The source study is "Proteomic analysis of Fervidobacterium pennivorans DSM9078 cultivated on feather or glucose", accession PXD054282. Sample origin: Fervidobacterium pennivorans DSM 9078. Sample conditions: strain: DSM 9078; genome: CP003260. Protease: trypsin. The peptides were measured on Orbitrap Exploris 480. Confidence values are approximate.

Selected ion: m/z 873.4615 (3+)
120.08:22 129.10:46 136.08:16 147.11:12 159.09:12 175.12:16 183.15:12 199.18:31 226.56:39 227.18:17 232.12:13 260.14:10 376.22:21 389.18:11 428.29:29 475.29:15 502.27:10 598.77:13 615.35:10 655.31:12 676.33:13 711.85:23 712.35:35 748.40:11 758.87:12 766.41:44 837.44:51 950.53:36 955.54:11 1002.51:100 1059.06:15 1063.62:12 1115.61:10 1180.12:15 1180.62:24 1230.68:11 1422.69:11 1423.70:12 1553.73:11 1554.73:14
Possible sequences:
  MKELIPQAYEELIQIMDRLER, probability 0.90
Monoisotopic mass: 2617.3608 Da
Precursor mass error: +0.7 ppm
Share of listed intensity explained: 28%
Taxon: Fervidobacterium pennivorans
Observed mass: 2617.363 Da
Residues the ladder does not order: M1-K2, P6-E20
Labelled peaks: 175.12 -> y1 | 1002.51 -> y16^2 | 1059.06 -> y17^2 | 1115.61 -> y18^2 | 1180.12 -> y19^2 | 260.14 -> b2 | 389.18 -> b3 | 502.27 -> b4 | 615.35 -> b5 | 136.08 -> Y immonium | 1180.62 -> y19^2 iso1